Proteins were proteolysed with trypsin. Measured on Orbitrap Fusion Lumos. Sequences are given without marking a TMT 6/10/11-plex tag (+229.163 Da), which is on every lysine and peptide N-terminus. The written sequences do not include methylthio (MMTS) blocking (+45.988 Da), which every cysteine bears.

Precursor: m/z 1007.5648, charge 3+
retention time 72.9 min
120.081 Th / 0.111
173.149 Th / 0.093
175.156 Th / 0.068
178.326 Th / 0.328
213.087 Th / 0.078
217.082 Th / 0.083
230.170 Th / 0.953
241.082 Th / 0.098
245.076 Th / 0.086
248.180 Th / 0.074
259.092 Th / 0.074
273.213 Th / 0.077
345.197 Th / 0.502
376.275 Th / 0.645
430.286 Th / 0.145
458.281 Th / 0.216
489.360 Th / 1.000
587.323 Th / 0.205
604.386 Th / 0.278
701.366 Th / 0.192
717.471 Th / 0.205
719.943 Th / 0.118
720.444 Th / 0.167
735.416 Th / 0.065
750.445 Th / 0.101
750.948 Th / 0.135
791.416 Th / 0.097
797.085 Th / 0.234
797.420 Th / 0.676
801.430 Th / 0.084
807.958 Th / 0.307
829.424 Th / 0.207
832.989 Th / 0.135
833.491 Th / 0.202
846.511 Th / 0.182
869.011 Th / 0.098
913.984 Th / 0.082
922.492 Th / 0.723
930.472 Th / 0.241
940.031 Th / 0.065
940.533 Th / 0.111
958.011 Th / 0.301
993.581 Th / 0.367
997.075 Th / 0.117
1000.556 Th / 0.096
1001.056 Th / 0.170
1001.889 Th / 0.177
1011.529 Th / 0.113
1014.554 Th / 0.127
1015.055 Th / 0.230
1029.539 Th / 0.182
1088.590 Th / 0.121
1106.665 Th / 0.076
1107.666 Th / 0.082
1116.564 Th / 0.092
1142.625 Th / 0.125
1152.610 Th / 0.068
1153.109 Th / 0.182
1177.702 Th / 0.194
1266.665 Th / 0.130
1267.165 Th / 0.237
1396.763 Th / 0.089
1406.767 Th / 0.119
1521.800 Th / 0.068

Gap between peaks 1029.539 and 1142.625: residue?
Gap 113.086: leucine or isoleucine (L/I), residue mass 113.084.

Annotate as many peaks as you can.
immonium F = 120.081, cleaved tag = 230.170, b1+ = 345.197, y1+ = 376.275, a2+ = 430.286, b2+ = 458.281, y2+ = 489.360, b3+ = 587.323, y3+ = 604.386, b4+ = 701.366, y4+ = 717.471, b9++ = 750.445, b9++ M+1 = 750.948, a5+ = 801.430, b10++ = 807.958, b5+ = 829.424, y5+ = 846.511, b12-NH3++ = 913.984, b12++ = 922.492, b6+ = 930.472, y12++ = 940.031, y12++ M+1 = 940.533, b13++ = 958.011, y6+ = 993.581, p-NH3+++ = 1001.889, b7-H2O+ = 1011.529, b14++ = 1014.554, b14++ M+1 = 1015.055, b7+ = 1029.539, y7+ = 1106.665, y7+ M+1 = 1107.666, b8+ = 1142.625, b16++ = 1152.610, b16++ M+1 = 1153.109, y8+ = 1177.702, b18++ = 1266.665, b18++ M+1 = 1267.165, y10+ = 1406.767, y11+ = 1521.800

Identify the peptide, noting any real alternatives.
  DIENQTVLKDNDAIFEIDIK (99%)